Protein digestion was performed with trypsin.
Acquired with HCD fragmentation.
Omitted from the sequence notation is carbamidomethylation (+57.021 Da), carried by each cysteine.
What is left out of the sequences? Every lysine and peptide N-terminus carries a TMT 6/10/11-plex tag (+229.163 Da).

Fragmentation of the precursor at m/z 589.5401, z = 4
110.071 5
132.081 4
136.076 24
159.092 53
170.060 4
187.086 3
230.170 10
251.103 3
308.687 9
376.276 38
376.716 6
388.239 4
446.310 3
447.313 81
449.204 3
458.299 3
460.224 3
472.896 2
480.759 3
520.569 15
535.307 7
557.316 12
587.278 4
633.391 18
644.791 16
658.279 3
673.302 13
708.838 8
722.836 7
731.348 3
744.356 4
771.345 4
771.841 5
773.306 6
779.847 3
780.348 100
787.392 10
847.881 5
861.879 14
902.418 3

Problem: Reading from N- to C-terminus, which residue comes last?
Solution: K, lysine.

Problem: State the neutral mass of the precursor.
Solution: Neutral mass = 4 × (m/z − 1.00728) = 2354.131 Da.

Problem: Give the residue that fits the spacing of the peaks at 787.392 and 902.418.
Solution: The separation is 115.026, consistent with aspartate (D) at residue mass 115.027.

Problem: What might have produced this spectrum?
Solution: GTFHDDRDDGVDYWAK
Est. probability: 99%

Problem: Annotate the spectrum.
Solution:
- 780.348: b12^2
- 447.313: y2
- 159.092: immonium W
- 376.276: y1
- 136.076: immonium Y
- 633.391: y3
- 644.791: b9^2
- 520.569: b12^3
- 861.879: b13^2
- 673.302: b10^2
- 787.392: b5
- 230.170: intact tag
- 308.687: y3-NH3^2
- 722.836: b11^2
- 535.307: b3
- 771.841: b12-NH3^2
- 110.071: immonium H
- 771.345: b12-H2O^2
- 587.278: b8^2
- 388.239: b2
- 449.204: b10^3
- 902.418: b6

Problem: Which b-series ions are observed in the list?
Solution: b2, b3, b5, b6, b8, b9, b10, b11, b12 and b13.